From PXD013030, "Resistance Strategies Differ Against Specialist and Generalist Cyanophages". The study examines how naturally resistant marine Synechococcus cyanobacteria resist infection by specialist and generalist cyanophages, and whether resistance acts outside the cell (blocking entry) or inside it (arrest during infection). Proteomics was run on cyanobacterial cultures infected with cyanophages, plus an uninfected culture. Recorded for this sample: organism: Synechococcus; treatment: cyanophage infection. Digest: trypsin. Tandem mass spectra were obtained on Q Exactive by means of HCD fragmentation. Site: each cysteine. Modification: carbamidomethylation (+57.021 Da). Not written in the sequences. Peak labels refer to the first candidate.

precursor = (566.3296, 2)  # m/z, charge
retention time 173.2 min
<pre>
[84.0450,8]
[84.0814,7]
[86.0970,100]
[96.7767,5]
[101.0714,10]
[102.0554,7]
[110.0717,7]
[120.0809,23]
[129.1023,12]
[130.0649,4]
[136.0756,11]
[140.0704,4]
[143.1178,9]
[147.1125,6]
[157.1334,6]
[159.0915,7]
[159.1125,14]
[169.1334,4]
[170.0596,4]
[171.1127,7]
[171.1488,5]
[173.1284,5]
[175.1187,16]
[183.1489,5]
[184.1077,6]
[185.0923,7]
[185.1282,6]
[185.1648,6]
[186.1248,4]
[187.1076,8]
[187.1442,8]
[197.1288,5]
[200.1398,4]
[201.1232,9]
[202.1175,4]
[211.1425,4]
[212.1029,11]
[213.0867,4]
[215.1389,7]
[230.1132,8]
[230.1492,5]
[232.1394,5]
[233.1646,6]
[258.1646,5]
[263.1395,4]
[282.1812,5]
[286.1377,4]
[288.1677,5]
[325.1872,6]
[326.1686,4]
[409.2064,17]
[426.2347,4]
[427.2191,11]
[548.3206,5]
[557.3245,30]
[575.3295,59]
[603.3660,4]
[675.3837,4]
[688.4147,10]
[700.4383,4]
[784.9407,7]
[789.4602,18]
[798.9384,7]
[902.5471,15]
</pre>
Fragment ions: 84.0450 (immonium Q-NH3); 86.0970 (immonium L/I); 101.0714 (a1); 120.0809 (immonium F); 175.1187 (y1); 183.1489 (LP-CO internal); 187.1442 (TL-CO internal); 197.1288 (TL-H2O internal); 202.1175 (a2); 211.1425 (LP internal); 212.1029 (b2-H2O); 213.0867 (b2-NH3); 215.1389 (TL internal); 230.1132 (b2); 232.1394 (y2); 288.1677 (y5^2); 325.1872 (b3-H2O); 326.1686 (b3-NH3); 426.2347 (b4-H2O); 427.2191 (b4-NH3); 557.3245 (b5); 575.3295 (y5); 688.4147 (y6); 789.4602 (y7); 902.5471 (y8)
What it could be:
1) QTLTLPFVGR 99%
Mods: none
Elemental formula: C52H86N14O14
Calculated mass: 1130.6448 Da
Precursor error: -0.1 ppm
Matched intensity: 61%
Bond coverage: 6 of 9
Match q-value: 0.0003
Residues the ladder does not order: Q1-T2, P6-V8